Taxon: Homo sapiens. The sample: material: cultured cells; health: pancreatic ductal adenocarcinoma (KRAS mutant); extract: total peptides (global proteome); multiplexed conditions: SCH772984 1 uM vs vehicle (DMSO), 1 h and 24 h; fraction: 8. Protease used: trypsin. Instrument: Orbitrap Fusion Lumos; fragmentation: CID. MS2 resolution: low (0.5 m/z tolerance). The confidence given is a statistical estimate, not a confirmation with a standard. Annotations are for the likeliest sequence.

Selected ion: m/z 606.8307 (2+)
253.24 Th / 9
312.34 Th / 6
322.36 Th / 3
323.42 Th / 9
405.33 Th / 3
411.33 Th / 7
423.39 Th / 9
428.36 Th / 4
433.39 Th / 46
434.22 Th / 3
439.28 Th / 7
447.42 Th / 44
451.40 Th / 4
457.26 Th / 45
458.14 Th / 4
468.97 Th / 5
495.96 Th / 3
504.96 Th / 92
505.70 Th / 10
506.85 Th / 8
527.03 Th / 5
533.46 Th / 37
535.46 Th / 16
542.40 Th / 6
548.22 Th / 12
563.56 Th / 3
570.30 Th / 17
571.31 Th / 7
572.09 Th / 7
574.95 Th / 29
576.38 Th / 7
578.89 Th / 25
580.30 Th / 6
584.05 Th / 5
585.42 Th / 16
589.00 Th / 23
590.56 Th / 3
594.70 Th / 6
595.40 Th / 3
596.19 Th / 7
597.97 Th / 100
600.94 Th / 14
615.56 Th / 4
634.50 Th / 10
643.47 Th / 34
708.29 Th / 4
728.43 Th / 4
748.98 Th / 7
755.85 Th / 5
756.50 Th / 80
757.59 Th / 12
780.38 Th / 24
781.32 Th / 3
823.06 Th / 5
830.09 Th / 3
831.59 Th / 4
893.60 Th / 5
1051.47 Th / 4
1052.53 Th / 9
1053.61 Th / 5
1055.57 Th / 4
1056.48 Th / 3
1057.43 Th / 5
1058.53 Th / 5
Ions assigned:
405.33 → a1
433.39 → b1
434.22 → b1 13C
439.28 → y4-H2O
447.42 → b5++
457.26 → y4
458.14 → y4 13C
504.96 → b6++
533.46 → b7++
570.30 → y5
571.31 → y5 13C
597.97 → precursor-H2O++
615.56 → a3
643.47 → b3
756.50 → b4
757.59 → b4 13C
780.38 → y7
781.32 → y7 13C
893.60 → b5
Likeliest peptide: [TMTpro]-QPLLHDGE
Confidence in the match: highly likely
Alternatives: none
Mods: a TMTpro tag on the N-terminus
Elemental formula: C47[13C]7H86N12[15N]2O17
Precursor error: -0.2 ppm
Bonds covered: 6 of 7
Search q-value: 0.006
Protein match: Lysosomal membrane ascorbate-dependent ferrireductase CYB561A3 (CYB561A3, Q8NBI2)
Species: Homo sapiens